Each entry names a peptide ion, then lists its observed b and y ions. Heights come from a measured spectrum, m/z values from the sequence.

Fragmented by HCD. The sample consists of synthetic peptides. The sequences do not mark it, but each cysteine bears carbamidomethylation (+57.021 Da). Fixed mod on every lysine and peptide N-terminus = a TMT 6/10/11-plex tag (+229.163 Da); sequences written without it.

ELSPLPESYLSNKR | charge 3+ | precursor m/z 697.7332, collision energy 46
(559.329,100) = b3
(359.213,87) = b1
(472.297,52) = b2
(769.466,31) = b5
(175.119,25) = y1
(1322.727,17) = y9
(661.867,12) = y9^2
(656.382,8) = b4
(733.452,8) = y4
(1096.631,8) = y7
(548.819,6) = y7^2
(846.536,5) = y5
(1532.863,4) = y11
(718.409,3) = y10^2
(1225.674,3) = y8
(1435.811,3) = y10
(613.341,2) = y8^2
(646.420,2) = y3
(995.561,2) = b7
(505.303,1) = y6^2

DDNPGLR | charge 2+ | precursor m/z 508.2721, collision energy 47
(574.267,100) = b3
(175.119,88) = y1
(460.224,83) = b2
(556.320,50) = y5
(442.277,35) = y4
(671.347,29) = y6
(728.341,26) = b5
(345.197,21) = b1
(288.203,3) = y2

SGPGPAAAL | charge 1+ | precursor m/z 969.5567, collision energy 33
(767.425,100) = b7
(696.388,80) = b6
(528.298,76) = b4
(838.462,70) = b8
(374.224,66) = b2
(596.340,43) = y7
(317.202,41) = b1
(653.362,38) = y8
(442.266,16) = y5
(471.276,11) = b3
(625.351,8) = b5
(499.287,4) = y6
(274.176,1) = y3

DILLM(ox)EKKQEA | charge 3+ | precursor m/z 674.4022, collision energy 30
(902.055,100) = b9^2
(345.197,91) = b1
(531.340,83) = y5^2
(571.365,50) = b3
(458.281,44) = b2
(595.861,28) = y6^2
(684.449,28) = b4
(659.396,20) = b7^2
(704.414,16) = y4
(839.005,16) = y10^2
(725.921,14) = y8^2
(782.463,14) = y9^2
(960.527,5) = b6

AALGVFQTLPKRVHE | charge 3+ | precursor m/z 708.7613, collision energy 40
(641.418,100) = b5
(542.350,87) = b4
(372.244,58) = b2
(301.207,52) = b1
(788.487,34) = b6
(485.328,32) = b3
(994.600,31) = y6
(285.119,28) = y2
(497.803,15) = y6^2
(820.478,14) = y12^2
(916.545,14) = b7
(912.538,12) = y14^2
(1017.593,12) = b8
(742.433,11) = y10^2
(897.547,9) = y5
(1107.684,8) = y7
(1208.731,8) = y8
(1483.858,8) = y10
(540.289,7) = y4
(554.345,7) = y7^2
(792.997,6) = b11^2
(877.020,6) = y13^2
(1336.790,6) = y9
(148.060,4) = y1
(384.188,4) = y3
(604.869,4) = y8^2
(668.899,4) = y9^2
(1130.677,4) = b9
(791.967,3) = y11^2

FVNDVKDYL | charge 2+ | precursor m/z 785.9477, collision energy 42
(705.377,100) = b4
(377.239,84) = b1
(476.307,32) = b2
(638.869,31) = b7^2
(866.518,21) = y5
(767.450,19) = y4
(590.350,17) = b3
(804.445,16) = b5
(1095.588,9) = y7
(581.355,6) = b6^2
(1194.657,6) = y8
(981.545,4) = y6

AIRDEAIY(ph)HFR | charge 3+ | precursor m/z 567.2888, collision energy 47
(175.119,100) = y1
(301.207,49) = b1
(343.213,46) = b4^2
(407.735,42) = b5^2
(414.291,36) = b2
(443.253,34) = b6^2
(322.187,33) = y2
(499.795,32) = b7^2
(459.246,23) = y3
(702.276,21) = y4
(285.700,13) = b3^2
(621.310,9) = b8^2
(814.462,9) = b5
(230.127,8) = y3^2
(885.499,8) = b6
(886.397,7) = y6
(351.642,5) = y4^2
(685.419,5) = b4
(570.393,3) = b3
(1130.467,3) = y8
(408.184,2) = y5^2
(1015.440,2) = y7

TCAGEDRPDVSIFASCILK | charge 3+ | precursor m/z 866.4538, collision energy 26
(616.282,100) = b9^2
(376.276,96) = y1
(489.360,52) = y2
(510.243,40) = b7^2
(863.377,40) = b6
(849.507,31) = y5
(748.350,27) = b5
(1067.612,27) = y7
(1366.797,27) = y10
(839.409,25) = b13^2
(867.992,25) = y13^2
(920.544,23) = y6
(925.506,23) = y14^2
(998.459,23) = b16^2
(602.444,19) = y3
(331.218,17) = b1
(765.875,17) = b12^2
(874.927,17) = b14^2
(918.443,17) = b15^2
(1055.001,17) = b17^2
(1578.876,17) = y12
(709.333,15) = b11^2
(1111.543,15) = b18^2
(762.474,12) = y4
(1180.696,12) = y8
(1267.728,12) = y9
(562.286,10) = b3
(1134.072,10) = y18^2
(491.249,8) = b2
(665.817,8) = b10^2
(619.307,6) = b4
(683.902,6) = y10^2
(1231.557,6) = b9